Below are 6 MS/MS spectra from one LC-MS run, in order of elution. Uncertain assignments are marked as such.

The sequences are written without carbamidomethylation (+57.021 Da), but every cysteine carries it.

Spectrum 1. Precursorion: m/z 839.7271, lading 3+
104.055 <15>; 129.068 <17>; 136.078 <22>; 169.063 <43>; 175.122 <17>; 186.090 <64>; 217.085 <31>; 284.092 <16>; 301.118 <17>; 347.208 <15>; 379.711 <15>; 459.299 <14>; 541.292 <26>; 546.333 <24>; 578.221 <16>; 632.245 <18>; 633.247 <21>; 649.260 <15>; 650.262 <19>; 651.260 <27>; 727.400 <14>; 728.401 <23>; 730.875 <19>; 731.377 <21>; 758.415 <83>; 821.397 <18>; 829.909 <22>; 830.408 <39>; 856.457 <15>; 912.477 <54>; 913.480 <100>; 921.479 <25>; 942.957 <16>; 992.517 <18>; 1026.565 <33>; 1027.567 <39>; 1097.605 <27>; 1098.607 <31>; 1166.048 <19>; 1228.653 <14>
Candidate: GQDTTEMIQYDGNAAYPDSPSKK with an M+1 precursor 0.90
Monoisotopic mass: 2515.1173 Da
Intensity explained: 36%
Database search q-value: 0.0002
Protein match: Lipoprotein (RAK27_14845, A0AAW9JWE3)
Labelled peaks: 459.299: y4; 546.333: y5; 758.415: y7; 379.711: y7++; 921.479: y8; 992.517: y9; 942.957: y17++; 1166.048: y21++; 186.090: b2; 301.118: b3; 169.063: b2-NH3; 284.092: b3-NH3; 104.055: M immonium; 136.078: Y immonium

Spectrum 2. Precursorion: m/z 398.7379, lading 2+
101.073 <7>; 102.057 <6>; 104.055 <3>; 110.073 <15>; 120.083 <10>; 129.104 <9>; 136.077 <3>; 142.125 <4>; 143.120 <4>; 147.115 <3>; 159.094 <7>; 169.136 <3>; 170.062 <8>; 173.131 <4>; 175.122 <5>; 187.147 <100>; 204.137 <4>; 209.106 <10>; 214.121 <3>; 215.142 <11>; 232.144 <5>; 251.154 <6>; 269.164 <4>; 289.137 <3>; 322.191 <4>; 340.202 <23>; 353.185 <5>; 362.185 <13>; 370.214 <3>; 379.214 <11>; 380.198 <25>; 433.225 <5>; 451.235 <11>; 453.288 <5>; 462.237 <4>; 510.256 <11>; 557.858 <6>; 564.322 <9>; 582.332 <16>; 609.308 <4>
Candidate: TIELHAL 0.40; TIEIHAL 0.40
Labelled peaks, assuming the first: 340.202: y3; 453.288: y4; 582.332: y5; 215.142: b2; 564.322: y5-H2O; 187.147: a2; 110.073: H immonium

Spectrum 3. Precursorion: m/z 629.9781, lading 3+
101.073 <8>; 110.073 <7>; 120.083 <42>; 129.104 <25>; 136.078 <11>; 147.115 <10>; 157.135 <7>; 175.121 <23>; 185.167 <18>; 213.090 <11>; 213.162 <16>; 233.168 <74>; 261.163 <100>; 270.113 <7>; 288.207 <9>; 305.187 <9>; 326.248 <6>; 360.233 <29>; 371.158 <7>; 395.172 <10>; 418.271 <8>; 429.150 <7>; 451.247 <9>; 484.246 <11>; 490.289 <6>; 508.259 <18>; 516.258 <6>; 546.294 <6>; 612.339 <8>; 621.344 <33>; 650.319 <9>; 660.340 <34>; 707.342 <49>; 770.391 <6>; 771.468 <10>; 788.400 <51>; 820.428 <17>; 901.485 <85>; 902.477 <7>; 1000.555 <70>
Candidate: AGHEIIPDSM(+15.99)IGCMLAR with an M+1 precursor 0.99
Monoisotopic mass: 1885.8849 Da
Intensity explained: 20%
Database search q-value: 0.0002
Protein match: 6-phospho-beta-glucosidase (RAK27_12910, A0AAW9K7Z4)
Labelled peaks: 175.121: y1; 490.289: y4; 650.319: y5; 707.342: y6; 820.428: y7; 395.172: b4; 508.259: b5; 621.344: b6; 101.073: a2; 110.073: H immonium

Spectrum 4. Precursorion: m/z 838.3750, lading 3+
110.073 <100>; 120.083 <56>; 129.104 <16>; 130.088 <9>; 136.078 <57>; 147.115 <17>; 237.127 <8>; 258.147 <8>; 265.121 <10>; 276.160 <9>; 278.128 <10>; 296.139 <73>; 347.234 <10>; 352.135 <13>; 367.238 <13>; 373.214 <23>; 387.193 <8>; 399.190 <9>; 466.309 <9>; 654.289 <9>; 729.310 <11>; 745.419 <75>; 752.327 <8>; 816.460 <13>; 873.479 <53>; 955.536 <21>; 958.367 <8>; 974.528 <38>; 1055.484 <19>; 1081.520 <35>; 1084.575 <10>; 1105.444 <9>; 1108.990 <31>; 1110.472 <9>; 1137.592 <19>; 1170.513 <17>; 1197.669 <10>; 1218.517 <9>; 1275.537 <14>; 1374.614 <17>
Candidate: TGHPFANYWMHN(+0.98)GFVTMDEEK with an M+1 precursor 0.90
Monoisotopic mass: 2511.0624 Da
Intensity explained: 52%
Protein match: Cysteine--tRNA ligase (cysS, A0AAW9JV84)
Labelled peaks: 147.115: y1; 276.160: y2; 752.327: y6; 1055.484: y9; 1170.513: y10; 654.289: y11++; 1108.990: y18++; 296.139: b3; 729.310: b12++; 129.104: y1-H2O; 130.088: y1-NH3; 258.147: y2-H2O; 387.193: y3-H2O; 278.128: b3-H2O; 1110.472: b19-NH3++; 110.073: H immonium; 120.083: F immonium; 136.078: Y immonium

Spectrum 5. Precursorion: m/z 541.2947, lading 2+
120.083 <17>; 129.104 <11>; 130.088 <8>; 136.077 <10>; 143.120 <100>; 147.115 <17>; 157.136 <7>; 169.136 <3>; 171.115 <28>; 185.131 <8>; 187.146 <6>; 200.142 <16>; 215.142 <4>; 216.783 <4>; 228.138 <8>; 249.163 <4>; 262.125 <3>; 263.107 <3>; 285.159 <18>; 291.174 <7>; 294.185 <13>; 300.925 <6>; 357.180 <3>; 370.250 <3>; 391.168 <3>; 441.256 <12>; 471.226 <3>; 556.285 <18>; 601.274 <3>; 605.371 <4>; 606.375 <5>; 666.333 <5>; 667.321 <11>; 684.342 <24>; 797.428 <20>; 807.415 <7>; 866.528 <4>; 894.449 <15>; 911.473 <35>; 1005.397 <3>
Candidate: GLNLQDFFK 0.99
Monoisotopic mass: 1080.5604 Da
Precursor mass error: +13.3 ppm
Intensity explained: 81%
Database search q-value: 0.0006
Protein match: Peptidoglycan binding domain protein (BN424_mp0035, A0A1Z5AWZ2)
Peptide ends: one end was not made by the enzyme
Labelled peaks: 147.115: y1; 294.185: y2; 441.256: y3; 556.285: y4; 684.342: y5; 797.428: y6; 911.473: y7; 171.115: b2; 285.159: b3; 129.104: y1-H2O; 130.088: y1-NH3; 666.333: y5-H2O; 667.321: y5-NH3; 894.449: y7-NH3; 143.120: a2; 200.142: int LN-CO; 228.138: int LN; 263.107: int DF; 357.180: int LQD; 391.168: int QDF; 471.226: int NLQD; 120.083: F immonium

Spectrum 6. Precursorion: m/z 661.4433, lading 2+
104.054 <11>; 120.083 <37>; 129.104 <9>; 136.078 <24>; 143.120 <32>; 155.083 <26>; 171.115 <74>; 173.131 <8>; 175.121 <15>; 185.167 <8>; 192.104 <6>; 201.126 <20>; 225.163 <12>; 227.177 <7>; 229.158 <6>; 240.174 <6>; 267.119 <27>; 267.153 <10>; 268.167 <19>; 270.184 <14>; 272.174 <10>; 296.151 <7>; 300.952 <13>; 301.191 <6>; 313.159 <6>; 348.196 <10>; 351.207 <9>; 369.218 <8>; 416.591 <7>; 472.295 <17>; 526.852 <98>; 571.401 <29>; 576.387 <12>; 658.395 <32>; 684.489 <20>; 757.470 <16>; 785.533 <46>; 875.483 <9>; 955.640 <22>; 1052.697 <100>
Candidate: AVVPGITLGLLLR 0.99
Monoisotopic mass: 1320.8493 Da
Precursor mass error: +17.2 ppm
Intensity explained: 61%
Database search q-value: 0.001
Protein match: APC family permease (RAK27_02415, A0AAW9JLT1)
Peptide ends: one end was not made by the enzyme
Labelled peaks: 175.121: y1; 571.401: y5; 684.489: y6; 785.533: y7; 955.640: y9; 1052.697: y10; 526.852: y10++; 576.387: y11++; 171.115: b2; 270.184: b3; 143.120: a2; 155.083: int PG; 227.177: int LL; 268.167: int PGI; 369.218: int PGIT

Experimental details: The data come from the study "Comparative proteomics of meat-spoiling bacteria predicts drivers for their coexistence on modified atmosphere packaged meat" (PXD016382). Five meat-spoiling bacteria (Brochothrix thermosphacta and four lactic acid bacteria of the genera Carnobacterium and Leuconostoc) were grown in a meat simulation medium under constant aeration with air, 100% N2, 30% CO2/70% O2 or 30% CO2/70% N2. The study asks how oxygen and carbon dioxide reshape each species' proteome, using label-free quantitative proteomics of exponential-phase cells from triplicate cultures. The sample: material: bacterial cells; medium: meat simulation medium; time: exponential growth phase. Proteolysis was carried out with trypsin. Recorded with HCD fragmentation (instrument: Q Exactive HF-X).